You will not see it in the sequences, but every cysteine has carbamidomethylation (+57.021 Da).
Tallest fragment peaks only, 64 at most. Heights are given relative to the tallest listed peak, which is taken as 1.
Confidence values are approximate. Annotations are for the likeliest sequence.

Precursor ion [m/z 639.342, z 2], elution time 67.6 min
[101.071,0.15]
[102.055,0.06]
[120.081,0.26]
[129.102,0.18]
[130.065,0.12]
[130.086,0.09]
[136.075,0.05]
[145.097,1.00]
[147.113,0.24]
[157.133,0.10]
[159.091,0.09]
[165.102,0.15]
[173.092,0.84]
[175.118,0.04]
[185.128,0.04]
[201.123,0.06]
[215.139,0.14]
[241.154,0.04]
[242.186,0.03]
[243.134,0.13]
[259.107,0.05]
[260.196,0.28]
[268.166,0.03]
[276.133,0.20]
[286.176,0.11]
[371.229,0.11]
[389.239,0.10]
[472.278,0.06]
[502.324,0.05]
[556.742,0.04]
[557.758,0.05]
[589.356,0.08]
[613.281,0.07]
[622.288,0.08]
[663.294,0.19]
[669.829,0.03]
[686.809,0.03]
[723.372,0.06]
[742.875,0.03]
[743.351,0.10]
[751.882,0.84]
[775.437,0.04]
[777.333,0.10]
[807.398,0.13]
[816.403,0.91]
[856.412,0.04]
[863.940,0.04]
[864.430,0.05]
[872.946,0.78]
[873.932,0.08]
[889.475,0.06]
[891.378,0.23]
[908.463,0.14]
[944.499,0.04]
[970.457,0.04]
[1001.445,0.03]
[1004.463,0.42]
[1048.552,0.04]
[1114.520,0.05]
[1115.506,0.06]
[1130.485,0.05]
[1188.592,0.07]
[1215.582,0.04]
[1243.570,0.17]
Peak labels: [(147.113, "y(1)"), (944.499, "y(9)"), (129.102, "y(1)-H2O"), (130.086, "y(1)-NH3"), (1114.520, "b(11)-NH3"), (102.055, "Imm-E"), (136.075, "Imm-Y")]
Peptide: VAYDLLVNGEGK
ID confidence: 60%
Lower-ranked matches: something else [40%]
Observed mass: 1276.669 Da
Looks chimeric with: TALEGTRPSDNWSIELK [z=3] - b(2) 173.092, y(2) 260.196, b(3) 286.176, y(3) 389.239, y(4) 502.324, y(5) 589.356, y(6) 775.437, y(7) 889.475, y(10) 1188.592

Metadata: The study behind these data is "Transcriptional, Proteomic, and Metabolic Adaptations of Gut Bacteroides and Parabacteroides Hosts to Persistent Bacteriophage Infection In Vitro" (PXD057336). Digestion was done with trypsin. Which instrument and fragmentation? Orbitrap Exploris 480 and HCD.